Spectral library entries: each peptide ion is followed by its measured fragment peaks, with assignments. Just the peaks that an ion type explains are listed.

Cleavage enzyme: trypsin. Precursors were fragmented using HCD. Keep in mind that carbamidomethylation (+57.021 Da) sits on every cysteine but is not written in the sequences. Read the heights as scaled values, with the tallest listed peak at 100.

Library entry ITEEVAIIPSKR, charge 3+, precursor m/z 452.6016
157.134 <6> [int AI-28]
175.119 <23> [y1]
185.128 <7> [int AI]
187.144 <23> [a2]
197.129 <8> [b2-18]
203.103 <12> [int TE-28]
215.139 <6> [b2]
231.097 <25> [int TE]
241.081 <6> [int EE-18]
244.153 <18> [y4^2]
259.093 <15> [int EE]
360.139 <22> [int TEE]
429.201 <6> [int EEVA]
459.211 <7> [int TEEV]
470.271 <7> [y4-17]
487.299 <100> [y4]
600.384 <38> [y5]
643.329 <10> [b6]
713.467 <27> [y6]
784.501 <45> [y7]
883.574 <15> [y8]
1012.616 <8> [y9]
ID confidence: 99%

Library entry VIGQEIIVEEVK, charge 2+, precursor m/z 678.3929
147.113 <9> [y1]
185.165 <100> [a2]
186.087 <12> [int GQ]
213.160 <28> [b2]
227.176 <3> [int II]
229.118 <4> [int VE]
241.083 <3> [int EE-18]
243.133 <4> [int EI]
246.181 <9> [y2]
259.093 <3> [int EE]
270.181 <4> [b3]
299.171 <6> [int IGQ]
315.131 <16> [int GQE]
356.219 <3> [int EII]
357.213 <6> [y3-18]
358.161 <7> [int VEE]
375.225 <7> [y3]
428.214 <12> [int IGQE]
471.245 <5> [int IVEE]
486.257 <3> [y4-18]
504.266 <16> [y4]
527.280 <5> [b5]
534.798 <5> [y9-18^2]
603.335 <22> [y5]
640.370 <3> [b6]
716.421 <24> [y6]
829.500 <16> [y7]
958.544 <20> [y8]
1086.611 <3> [y9]
1126.606 <5> [y10-17]
1143.623 <51> [y10]
ID confidence: 99%

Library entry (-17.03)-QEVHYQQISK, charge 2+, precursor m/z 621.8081
129.102 <70> [y1-18]
130.086 <44> [y1-17]
136.077 <17> [Y immonium]
147.113 <69> [y1]
216.135 <33> [y2-18]
234.145 <100> [y2]
292.131 <26> [int YQ]
347.230 <26> [y3]
420.184 <15> [int YQQ]
449.214 <57> [a4]
452.236 <66> [y7^2]
477.209 <99> [b4]
493.252 <40> [y8-17^2]
603.340 <17> [y5]
613.292 <19> [parent-17^2]
640.266 <52> [b5]
766.411 <61> [y6]
768.333 <65> [b6]
868.394 <20> [a7]
896.387 <79> [b7]
903.456 <14> [y7]
ID confidence: 99%

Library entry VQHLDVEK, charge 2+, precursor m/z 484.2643
101.071 <10> [Q immonium]
102.055 <20> [E immonium]
110.071 <71> [H immonium]
129.102 <100> [y1-18]
130.086 <49> [y1-17]
147.113 <59> [y1]
211.107 <25> [b2-17]
228.134 <21> [b2]
229.119 <11> [int LD]
251.151 <18> [int HL]
258.144 <13> [y2-18]
276.156 <17> [y2]
348.164 <9> [b3-17]
365.194 <18> [b3]
366.178 <27> [int HLD]
370.699 <43> [y6^2]
375.225 <18> [y3]
425.725 <20> [y7-18^2]
426.220 <35> [y7-17^2]
465.248 <20> [int HLDV]
490.249 <35> [y4]
593.305 <13> [b5]
603.335 <35> [y5]
722.380 <10> [y6-18]
740.395 <60> [y6]
ID confidence: 99%